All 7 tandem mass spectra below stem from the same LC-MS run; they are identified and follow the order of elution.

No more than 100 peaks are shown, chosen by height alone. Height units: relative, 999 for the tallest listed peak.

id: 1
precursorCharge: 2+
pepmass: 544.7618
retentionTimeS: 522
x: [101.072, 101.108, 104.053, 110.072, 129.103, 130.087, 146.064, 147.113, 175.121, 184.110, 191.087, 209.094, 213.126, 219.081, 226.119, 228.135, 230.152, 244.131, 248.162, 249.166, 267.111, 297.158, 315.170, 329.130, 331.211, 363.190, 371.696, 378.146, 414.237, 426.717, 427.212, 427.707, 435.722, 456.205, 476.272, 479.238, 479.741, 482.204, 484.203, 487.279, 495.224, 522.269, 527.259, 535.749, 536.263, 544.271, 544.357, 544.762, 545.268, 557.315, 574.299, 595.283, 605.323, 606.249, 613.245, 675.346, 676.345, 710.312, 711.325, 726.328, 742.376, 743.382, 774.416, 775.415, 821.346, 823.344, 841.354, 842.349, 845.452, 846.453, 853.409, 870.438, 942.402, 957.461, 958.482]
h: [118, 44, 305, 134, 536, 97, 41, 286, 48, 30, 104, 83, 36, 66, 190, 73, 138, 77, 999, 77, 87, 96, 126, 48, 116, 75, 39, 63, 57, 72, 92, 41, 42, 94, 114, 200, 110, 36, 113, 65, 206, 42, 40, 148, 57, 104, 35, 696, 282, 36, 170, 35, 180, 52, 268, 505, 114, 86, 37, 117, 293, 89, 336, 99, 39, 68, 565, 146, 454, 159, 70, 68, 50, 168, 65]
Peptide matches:
* MSQHEIDTK - 99%
Mods: none | Cleavages seen: 8 of 8
Matched peaks: 101.072 imm Q, 101.108 imm K, 104.053 imm M, 110.072 imm H, 129.103 y1-H2O, 130.087 y1-NH3, 147.113 y1, 191.087 a2, 219.081 b2, 230.152 y2-H2O, 248.162 y2, 249.166 y2 isotope, 267.111 int(HE), 329.130 b3-H2O, 363.190 y3, 371.696 y6^2, 426.717 y7-H2O^2, 427.212 y7-NH3^2, 435.722 y7^2, 456.205 a4, 476.272 y4, 479.238 y8^2, 479.741 y8^2 isotope, 482.204 int(SQHE), 484.203 b4, 495.224 int(HEID), 535.749 precursor-H2O^2, 544.762 precursor^2, 545.268 precursor^2 isotope, 605.323 y5, 613.245 b5, 726.328 b6, 742.376 y6, 743.382 y6 isotope, 823.344 b7-H2O, 841.354 b7, 853.409 y7-NH3, 870.438 y7, 942.402 b8, 957.461 y8
Probably co-isolated: DKAVTGADGVR, charge 2, m/z 544.79; its peaks: 175.121 y1, 244.131 b2, 315.170 b3, 331.211 y3, 414.237 b4, 574.299 y6, 675.346 y7, 774.416 y8, 845.452 y9

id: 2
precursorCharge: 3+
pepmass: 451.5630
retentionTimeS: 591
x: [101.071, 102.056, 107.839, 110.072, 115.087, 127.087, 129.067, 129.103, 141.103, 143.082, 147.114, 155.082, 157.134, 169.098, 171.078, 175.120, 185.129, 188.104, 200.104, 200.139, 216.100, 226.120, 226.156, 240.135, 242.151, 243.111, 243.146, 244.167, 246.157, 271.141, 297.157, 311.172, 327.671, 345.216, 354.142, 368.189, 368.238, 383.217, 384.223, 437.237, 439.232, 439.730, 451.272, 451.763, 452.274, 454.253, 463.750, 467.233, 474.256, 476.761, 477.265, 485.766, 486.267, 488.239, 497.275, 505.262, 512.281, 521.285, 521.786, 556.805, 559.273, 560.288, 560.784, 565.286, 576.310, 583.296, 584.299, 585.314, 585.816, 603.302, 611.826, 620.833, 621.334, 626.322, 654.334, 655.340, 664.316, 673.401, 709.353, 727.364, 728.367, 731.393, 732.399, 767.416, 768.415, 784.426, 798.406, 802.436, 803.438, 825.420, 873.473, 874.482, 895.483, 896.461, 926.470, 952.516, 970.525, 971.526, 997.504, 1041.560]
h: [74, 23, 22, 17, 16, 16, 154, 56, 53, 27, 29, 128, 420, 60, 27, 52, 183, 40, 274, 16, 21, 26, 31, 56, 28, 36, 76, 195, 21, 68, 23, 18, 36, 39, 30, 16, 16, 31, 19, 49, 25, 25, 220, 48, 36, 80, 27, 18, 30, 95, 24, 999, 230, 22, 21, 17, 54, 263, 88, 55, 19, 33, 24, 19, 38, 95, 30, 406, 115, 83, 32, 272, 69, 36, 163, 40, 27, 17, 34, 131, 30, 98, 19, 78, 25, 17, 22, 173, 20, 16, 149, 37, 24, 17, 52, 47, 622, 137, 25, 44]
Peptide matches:
* NTQNQLAEAHAR - 90%
Mods: none | Cleavages seen: 10 of 11
Matched peaks: 101.071 imm Q, 102.056 imm E, 110.072 imm H, 175.120 y1, 188.104 a2, 216.100 b2, 246.157 y2, 327.671 y6^2, 383.217 y3, 439.232 y8-H2O^2, 439.730 y8-NH3^2, 454.253 y4, 505.262 y9^2, 560.288 y10-H2O^2, 565.286 y5-H2O, 583.296 y5, 584.299 y5 isotope, 654.334 y6, 655.340 y6 isotope, 767.416 y7, 768.415 y7 isotope, 895.483 y8
Probably co-isolated: LAGAAPAAKEETPK, charge 3, m/z 451.92; its peaks: 147.114 y1, 185.129 b2, 242.151 b3, 244.167 y2, 345.216 y3, 384.223 b5, 474.256 y4, 603.302 y5, 731.393 y6, 802.436 y7, 873.473 y8, 970.525 y9, 1041.560 y10

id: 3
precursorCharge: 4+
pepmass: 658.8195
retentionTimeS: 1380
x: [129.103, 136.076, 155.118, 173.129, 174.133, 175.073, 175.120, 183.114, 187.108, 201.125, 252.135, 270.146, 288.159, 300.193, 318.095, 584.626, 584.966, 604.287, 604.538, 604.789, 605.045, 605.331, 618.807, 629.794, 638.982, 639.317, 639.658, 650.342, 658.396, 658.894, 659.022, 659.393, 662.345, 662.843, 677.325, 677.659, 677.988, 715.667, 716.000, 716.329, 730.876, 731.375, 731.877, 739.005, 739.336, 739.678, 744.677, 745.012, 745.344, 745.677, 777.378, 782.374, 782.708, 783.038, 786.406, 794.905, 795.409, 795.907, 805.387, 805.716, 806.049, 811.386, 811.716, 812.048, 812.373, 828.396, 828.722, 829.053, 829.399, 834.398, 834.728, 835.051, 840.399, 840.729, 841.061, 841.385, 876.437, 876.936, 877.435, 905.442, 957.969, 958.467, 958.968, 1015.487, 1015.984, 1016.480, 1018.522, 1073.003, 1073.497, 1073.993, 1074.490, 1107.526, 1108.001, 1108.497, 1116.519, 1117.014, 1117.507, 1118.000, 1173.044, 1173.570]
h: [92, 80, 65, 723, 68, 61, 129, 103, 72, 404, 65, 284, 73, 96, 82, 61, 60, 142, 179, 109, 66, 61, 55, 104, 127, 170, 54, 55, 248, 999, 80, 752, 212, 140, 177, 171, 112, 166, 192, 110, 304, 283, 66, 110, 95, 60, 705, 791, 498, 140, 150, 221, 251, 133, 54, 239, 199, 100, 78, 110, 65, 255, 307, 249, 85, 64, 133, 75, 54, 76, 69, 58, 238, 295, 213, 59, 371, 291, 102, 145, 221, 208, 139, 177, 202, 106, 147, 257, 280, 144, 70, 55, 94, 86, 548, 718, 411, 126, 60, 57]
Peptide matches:
* LSSLSDDYYQHNAERHELLGER - 99%
Mods: none | Cleavages seen: 13 of 21
Matched peaks: 136.076 imm Y, 173.129 a2, 174.133 a2 isotope, 175.073 int(SS), 175.120 y1, 183.114 b2-H2O, 201.125 b2, 270.146 b3-H2O, 288.159 b3, 318.095 int(SDD), 584.626 y14^3, 584.966 y14^3 isotope, 605.331 y10^2, 638.982 y15^3, 639.317 y15^3 isotope, 662.345 y11^2, 662.843 y11^2 isotope, 677.325 y16^3, 677.659 y16^3 isotope, 677.988 y16^3 2nd isotope, 715.667 y17^3, 716.000 y17^3 isotope, 716.329 y17^3 2nd isotope, 730.876 y12^2, 731.375 y12^2 isotope, 731.877 y12^2 2nd isotope, 744.677 y18^3, 745.012 y18^3 isotope, 745.344 y18^3 2nd isotope, 745.677 y18^3 3rd isotope, 782.374 y19^3, 782.708 y19^3 isotope, 783.038 y19^3 2nd isotope, 794.905 y13^2, 795.409 y13^2 isotope, 795.907 y13^2 2nd isotope, 811.386 y20^3, 811.716 y20^3 isotope, 812.048 y20^3 2nd isotope, 840.399 y21^3, 840.729 y21^3 isotope, 841.061 y21^3 2nd isotope, 876.437 y14^2, 876.936 y14^2 isotope, 877.435 y14^2 2nd isotope, 957.969 y15^2, 958.467 y15^2 isotope, 958.968 y15^2 2nd isotope, 1015.487 y16^2, 1015.984 y16^2 isotope, 1016.480 y16^2 2nd isotope, 1073.003 y17^2, 1073.497 y17^2 isotope, 1073.993 y17^2 2nd isotope, 1074.490 y17^2 3rd isotope, 1107.526 y18-H2O^2, 1108.001 y18-NH3^2, 1108.497 y18-NH3^2 isotope, 1116.519 y18^2, 1117.014 y18^2 isotope, 1117.507 y18^2 2nd isotope, 1118.000 y18^2 3rd isotope, 1173.044 y19^2

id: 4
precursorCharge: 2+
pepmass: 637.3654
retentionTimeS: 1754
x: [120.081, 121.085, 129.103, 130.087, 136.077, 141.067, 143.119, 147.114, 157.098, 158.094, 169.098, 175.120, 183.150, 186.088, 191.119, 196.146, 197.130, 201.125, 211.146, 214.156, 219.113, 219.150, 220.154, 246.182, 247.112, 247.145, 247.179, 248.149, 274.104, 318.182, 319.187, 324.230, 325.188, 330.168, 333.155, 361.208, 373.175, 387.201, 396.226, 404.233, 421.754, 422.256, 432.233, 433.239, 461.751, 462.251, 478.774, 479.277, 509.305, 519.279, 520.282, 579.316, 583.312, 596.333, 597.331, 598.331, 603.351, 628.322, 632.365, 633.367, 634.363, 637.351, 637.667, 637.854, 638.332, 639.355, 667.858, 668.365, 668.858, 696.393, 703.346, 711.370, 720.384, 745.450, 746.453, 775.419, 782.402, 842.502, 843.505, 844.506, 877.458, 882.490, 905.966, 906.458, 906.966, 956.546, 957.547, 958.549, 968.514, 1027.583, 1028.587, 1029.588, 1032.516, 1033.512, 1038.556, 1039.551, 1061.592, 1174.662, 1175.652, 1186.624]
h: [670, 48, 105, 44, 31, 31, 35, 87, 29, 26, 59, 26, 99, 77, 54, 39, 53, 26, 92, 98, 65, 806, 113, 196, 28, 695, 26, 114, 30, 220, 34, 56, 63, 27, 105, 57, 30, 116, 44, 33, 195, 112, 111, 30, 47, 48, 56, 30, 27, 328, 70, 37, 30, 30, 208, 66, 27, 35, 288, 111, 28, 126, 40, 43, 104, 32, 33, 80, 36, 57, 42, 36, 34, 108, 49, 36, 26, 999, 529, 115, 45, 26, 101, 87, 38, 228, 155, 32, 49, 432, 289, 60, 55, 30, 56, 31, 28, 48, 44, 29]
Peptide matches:
* VFANPIISADVK - 99%
Mods: none | Cleavages seen: 10 of 11
Matched peaks: 120.081 imm F, 121.085 imm F isotope, 129.103 y1-H2O, 130.087 y1-NH3, 147.114 y1, 158.094 int(AN-CO), 183.150 int(PI-CO), 186.088 int(AN), 191.119 int(FA-CO), 201.125 int(IS), 211.146 int(PI), 219.113 int(FA), 219.150 a2, 220.154 a2 isotope, 246.182 y2, 247.145 b2, 248.149 b2 isotope, 274.104 int(SAD), 318.182 b3, 319.187 b3 isotope, 324.230 int(PII), 325.188 int(NPI), 333.155 int(FAN), 361.208 y3, 373.175 int(SADV), 396.226 int(ANPI), 421.754 y8^2, 422.256 y8^2 isotope, 478.774 y9^2, 479.277 y9^2 isotope, 519.279 y5, 520.282 y5 isotope, 579.316 y11-NH3^2, 597.331 int(PIISAD), 598.331 int(PIISAD) isotope, 632.365 y6, 633.367 y6 isotope, 745.450 y7, 746.453 y7 isotope, 842.502 y8, 843.505 y8 isotope, 844.506 y8 2nd isotope, 956.546 y9, 957.547 y9 isotope, 958.549 y9 2nd isotope, 1027.583 y10, 1028.587 y10 isotope, 1029.588 y10 2nd isotope, 1174.662 y11

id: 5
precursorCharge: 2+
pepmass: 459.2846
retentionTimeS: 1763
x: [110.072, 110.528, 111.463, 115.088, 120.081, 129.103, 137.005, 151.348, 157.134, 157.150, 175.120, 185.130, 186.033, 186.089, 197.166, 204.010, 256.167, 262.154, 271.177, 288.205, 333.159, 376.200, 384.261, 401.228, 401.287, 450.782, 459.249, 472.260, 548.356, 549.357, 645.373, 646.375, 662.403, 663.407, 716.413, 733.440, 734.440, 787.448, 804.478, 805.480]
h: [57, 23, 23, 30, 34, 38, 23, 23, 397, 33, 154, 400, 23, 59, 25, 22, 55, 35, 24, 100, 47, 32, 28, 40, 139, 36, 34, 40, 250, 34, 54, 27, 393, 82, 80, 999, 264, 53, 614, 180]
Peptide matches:
* LAANFILR - 99%
Mods: none | Cleavages seen: 7 of 7
Matched peaks: 120.081 imm F, 157.134 a2, 175.120 y1, 185.130 b2, 186.089 int(AN), 256.167 b3, 271.177 y2-NH3, 288.205 y2, 333.159 int(ANF), 384.261 y3-NH3, 401.287 y3, 548.356 y4, 549.357 y4 isotope, 645.373 y5-NH3, 646.375 y5-NH3 isotope, 662.403 y5, 663.407 y5 isotope, 716.413 y6-NH3, 733.440 y6, 734.440 y6 isotope, 787.448 y7-NH3, 804.478 y7, 805.480 y7 isotope

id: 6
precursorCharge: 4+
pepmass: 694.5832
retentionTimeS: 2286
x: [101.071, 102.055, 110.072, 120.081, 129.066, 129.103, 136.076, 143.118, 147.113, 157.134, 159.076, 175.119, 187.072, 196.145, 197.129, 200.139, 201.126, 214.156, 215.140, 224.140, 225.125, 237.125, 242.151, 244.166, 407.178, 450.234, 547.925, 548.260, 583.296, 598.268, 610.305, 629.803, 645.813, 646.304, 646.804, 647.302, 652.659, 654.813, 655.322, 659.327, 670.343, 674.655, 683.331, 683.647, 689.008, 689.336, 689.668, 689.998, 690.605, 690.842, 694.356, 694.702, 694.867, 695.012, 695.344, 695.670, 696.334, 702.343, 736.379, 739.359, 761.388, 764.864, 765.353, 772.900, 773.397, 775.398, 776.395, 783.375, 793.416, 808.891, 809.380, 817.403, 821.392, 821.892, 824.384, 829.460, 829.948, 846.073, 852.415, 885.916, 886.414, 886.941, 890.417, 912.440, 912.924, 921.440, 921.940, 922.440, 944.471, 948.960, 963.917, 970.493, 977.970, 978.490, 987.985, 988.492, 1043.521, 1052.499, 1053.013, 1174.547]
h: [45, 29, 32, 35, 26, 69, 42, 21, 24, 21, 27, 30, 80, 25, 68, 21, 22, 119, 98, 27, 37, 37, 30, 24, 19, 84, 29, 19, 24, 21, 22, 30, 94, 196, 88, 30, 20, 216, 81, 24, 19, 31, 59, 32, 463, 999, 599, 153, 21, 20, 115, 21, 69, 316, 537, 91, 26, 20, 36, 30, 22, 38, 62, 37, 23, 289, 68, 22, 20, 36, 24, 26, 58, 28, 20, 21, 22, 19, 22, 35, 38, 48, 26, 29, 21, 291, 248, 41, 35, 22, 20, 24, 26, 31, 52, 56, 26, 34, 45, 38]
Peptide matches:
* ELGEGGEESDDLDELKEALDKAGMPK - 90%
Mods: none | Cleavages seen: 8 of 25
Matched peaks: 102.055 a1, 129.103 y1-H2O, 147.113 y1, 215.140 a2, 225.125 b2-H2O, 244.166 y2, 772.900 y14^2, 773.397 y14^2 isotope, 829.460 y15^2, 886.941 y16^2, 944.471 y17^2, 987.985 y18^2, 988.492 y18^2 isotope, 1043.521 y19-H2O^2, 1052.499 y19^2

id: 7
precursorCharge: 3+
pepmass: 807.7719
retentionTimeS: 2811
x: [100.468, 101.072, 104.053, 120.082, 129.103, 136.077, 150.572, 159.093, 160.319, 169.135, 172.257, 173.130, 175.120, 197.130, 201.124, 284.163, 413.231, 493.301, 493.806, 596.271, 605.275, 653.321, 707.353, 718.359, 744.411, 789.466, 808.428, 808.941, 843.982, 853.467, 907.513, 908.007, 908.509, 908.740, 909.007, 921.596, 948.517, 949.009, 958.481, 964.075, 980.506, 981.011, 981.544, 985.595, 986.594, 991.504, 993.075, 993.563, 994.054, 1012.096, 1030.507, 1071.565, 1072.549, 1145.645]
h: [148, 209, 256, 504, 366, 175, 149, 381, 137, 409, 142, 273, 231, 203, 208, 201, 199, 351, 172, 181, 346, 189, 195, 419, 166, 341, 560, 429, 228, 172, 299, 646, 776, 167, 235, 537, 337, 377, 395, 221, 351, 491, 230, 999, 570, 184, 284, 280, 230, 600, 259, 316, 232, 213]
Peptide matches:
* YRPGTNTPAIFSMPVGAILM(+15.99)LR - 90%
Mods: oxidation on M20 | Cleavages seen: 5 of 21
Matched peaks: 104.053 imm M, 120.082 imm F, 136.077 imm Y, 175.120 y1, 493.301 y9^2, 493.806 y9^2 isotope, 789.466 y7, 921.596 y9-CH4SO, 958.481 b9, 985.595 y9, 986.594 y9 isotope, 1071.565 b10

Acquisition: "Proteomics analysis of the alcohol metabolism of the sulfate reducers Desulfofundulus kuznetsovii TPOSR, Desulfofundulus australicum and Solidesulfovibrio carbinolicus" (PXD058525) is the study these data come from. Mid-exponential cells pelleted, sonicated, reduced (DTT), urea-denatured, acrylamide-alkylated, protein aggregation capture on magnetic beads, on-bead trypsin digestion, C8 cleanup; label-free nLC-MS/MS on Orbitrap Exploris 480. Experimental condition: material: cells; genotype: wild type; treatment: electron donor: methanol; dose: 20 mM; medium: sulfate basal medium with cobalt and vitamin B12; time: mid-exponential phase. Protein digestion was performed with trypsin. MS instrument: Orbitrap Exploris 480 | fragmentation: HCD.